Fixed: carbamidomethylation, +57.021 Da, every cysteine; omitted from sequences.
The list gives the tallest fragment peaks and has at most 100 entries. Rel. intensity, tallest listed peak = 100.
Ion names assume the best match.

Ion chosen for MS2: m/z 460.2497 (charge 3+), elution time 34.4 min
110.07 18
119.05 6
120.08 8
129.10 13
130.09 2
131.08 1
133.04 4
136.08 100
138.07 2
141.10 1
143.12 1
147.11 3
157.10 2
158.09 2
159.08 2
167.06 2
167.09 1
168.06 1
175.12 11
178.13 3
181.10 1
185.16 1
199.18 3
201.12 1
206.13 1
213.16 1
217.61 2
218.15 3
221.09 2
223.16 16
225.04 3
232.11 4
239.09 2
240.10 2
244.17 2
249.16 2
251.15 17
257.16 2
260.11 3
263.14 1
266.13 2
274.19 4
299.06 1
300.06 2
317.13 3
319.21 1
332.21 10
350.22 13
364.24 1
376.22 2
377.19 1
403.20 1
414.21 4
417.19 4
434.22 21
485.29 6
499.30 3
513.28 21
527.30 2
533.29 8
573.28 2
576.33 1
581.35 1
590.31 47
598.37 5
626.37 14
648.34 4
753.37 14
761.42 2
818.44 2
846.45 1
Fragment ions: 175.12 y1, 274.19 y2, 434.22 y3, 217.61 y3^2, 533.29 y4, 590.31 y5, 753.37 y6, 377.19 y6^2, 251.15 b2, 350.22 b3, 513.28 b4, 626.37 b5, 846.45 b7, 158.09 y1-NH3, 257.16 y2-NH3, 417.19 y3-NH3, 573.28 y5-NH3, 332.21 b3-H2O, 223.16 a2, 485.29 a4, 598.37 a5, 129.10 internal GV-CO, 157.10 internal GV, 185.16 internal IV-CO, 213.16 internal IV, 221.09 internal YG, 232.11 internal VC-CO, 260.11 internal VC, 263.14 internal VY, 317.13 internal GVC, 376.22 internal IVY, 110.07 H immonium, 133.04 C(cam) immonium, 136.08 Y immonium
Likeliest peptide: HIVYLYGVCVR
ID confidence: 0.99
PTMs: only the fixed ones
Monoisotopic mass: 1377.7227 Da
Error: +3.3 ppm
Matched intensity: 82%
Species: Homo sapiens
Neutral mass: 1377.727 Da

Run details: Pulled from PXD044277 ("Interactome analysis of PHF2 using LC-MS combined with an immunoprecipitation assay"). Sample species: Homo sapiens. The study seeks proteins that interact with the histone demethylase PHF2 in liver cancer cells. HepG2 cells expressing Flag/SBP-tagged PHF2 were lysed, and PHF2 complexes were pulled down with either anti-Flag or streptavidin affinity beads, then identified by LC-MS/MS. The digestion used trypsin. Instrument: Q Exactive (fragmentation by HCD).